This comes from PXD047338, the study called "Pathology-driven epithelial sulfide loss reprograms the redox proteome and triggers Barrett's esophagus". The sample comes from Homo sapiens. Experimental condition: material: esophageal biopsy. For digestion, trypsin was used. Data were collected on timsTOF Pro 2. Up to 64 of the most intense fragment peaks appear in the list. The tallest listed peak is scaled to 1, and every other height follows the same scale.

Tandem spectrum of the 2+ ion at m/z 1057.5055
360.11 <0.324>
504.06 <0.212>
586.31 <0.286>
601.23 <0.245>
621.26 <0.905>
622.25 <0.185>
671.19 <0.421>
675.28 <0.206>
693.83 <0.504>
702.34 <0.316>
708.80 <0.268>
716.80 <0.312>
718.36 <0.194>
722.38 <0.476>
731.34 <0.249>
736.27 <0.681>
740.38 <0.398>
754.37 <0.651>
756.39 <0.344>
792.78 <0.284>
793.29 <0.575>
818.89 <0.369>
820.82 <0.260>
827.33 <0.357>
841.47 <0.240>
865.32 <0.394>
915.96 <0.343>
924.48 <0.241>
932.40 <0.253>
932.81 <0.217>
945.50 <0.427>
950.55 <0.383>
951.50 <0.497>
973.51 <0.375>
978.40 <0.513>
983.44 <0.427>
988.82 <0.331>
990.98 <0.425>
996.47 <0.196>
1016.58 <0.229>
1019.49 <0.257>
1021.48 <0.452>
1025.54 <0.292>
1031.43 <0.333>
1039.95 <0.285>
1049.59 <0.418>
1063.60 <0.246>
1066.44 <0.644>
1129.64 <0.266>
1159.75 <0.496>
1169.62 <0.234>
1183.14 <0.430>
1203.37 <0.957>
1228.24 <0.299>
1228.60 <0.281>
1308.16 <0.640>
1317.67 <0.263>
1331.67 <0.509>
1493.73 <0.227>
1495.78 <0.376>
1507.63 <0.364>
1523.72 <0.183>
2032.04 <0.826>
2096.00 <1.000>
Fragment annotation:
- 621.26: y5
- 736.27: y6
- 865.32: y7
- 978.40: y8
- 754.37: b6
- 1493.73: b13
- 990.98: b17^2
Leading candidate: SFIKDYPVVSIEDPFDQD 70%